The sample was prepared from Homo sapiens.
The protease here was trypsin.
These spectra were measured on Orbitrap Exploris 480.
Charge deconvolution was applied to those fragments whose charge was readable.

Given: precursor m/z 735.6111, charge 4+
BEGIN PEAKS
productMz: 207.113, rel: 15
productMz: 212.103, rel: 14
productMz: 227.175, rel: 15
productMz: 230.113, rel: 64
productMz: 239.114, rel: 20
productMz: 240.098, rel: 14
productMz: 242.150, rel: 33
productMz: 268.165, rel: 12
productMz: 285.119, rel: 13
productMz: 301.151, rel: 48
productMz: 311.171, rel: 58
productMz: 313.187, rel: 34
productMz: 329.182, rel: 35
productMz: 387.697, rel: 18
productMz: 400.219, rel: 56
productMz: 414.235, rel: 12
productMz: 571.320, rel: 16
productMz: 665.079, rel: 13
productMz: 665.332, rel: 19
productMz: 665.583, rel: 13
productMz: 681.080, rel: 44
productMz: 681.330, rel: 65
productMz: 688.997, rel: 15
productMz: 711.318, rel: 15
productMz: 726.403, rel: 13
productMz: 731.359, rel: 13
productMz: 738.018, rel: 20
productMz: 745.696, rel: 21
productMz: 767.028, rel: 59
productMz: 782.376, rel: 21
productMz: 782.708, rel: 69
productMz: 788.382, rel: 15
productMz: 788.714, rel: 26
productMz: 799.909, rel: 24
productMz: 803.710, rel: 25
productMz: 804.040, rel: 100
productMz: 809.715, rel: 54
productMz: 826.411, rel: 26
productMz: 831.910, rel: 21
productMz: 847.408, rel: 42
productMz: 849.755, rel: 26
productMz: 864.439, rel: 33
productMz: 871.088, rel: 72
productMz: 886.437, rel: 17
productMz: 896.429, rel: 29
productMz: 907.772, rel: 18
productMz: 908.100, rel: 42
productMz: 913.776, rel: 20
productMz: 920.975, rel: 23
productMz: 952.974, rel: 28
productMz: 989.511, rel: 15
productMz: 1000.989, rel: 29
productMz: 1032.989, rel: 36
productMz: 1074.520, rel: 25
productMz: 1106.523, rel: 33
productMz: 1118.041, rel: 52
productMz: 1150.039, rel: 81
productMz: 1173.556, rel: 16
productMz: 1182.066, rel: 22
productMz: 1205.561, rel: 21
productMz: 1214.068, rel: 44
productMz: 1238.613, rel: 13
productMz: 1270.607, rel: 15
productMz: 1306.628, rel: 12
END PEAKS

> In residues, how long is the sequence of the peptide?
24 residues.

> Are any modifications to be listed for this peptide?
Yes, it is modified: carbamidomethylation on C9 and oxidation on M16.

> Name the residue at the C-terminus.
Arginine [R].

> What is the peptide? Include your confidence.
VTQAIQSFC(cam)LEKIEEM(ox)LENAERER
How sure: 99%
Could also be: none in contention

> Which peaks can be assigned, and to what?
int TQ-H2O at 212.103 | int TQ at 230.113 | int IQ at 242.150 | int TQA at 301.151 | b(3)-H2O at 311.171 | int QAI at 313.187 | b(3) at 329.182 | y(6)++ at 387.697 | b(4) at 400.219 | int TQAI at 414.235 | y(16)+++ at 688.997 | y(11)++ at 711.318 | p-NH3++++ at 731.359 | y(17)+++ at 738.018 | y(18)+++ at 767.028 | y(13)-CH4SO++ at 799.909 | y(19)+++ at 809.715 | y(13)++ at 831.910 | y(20)+++ at 847.408 | y(21)+++ at 871.088 | y(14)++ at 896.429 | y(22)+++ at 913.776 | y(15)-CH4SO++ at 920.975 | y(15)++ at 952.974 | y(16)-CH4SO++ at 1000.989 | y(16)++ at 1032.989 | b(18)-H2O++ at 1074.520 | y(17)++ at 1106.523 | y(18)-CH4SO++ at 1118.041 | y(18)++ at 1150.039 | y(19)-CH4SO++ at 1182.066 | y(19)-NH3++ at 1205.561 | y(19)++ at 1214.068 | y(20)-CH4SO++ at 1238.613 | y(20)++ at 1270.607

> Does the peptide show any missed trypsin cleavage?
Yes, 2; the enzyme did not cut after K12 and R22.

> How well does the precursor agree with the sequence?
The calculated value is m/z 735.6114, and the resulting error is -0.4 ppm.

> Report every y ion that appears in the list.
y6, y11, y13, y14, y15, y16, y17, y18, y19, y20, y21 and y22.